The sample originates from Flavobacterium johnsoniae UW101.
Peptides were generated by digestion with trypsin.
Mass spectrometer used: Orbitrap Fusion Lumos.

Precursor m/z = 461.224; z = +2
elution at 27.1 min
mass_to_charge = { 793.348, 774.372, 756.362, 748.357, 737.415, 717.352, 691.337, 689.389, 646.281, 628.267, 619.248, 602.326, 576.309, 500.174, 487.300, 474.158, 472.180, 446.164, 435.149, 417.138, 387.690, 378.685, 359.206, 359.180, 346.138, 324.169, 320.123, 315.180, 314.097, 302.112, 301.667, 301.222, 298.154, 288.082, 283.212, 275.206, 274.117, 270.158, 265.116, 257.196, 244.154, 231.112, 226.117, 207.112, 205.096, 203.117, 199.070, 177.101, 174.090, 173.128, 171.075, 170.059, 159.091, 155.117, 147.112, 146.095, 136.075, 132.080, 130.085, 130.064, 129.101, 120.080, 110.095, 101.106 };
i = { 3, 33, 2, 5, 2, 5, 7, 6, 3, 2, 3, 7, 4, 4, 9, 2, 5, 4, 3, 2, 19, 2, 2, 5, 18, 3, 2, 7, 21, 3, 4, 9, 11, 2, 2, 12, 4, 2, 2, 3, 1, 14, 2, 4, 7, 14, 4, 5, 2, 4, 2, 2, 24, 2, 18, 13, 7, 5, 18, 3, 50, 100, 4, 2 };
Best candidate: none found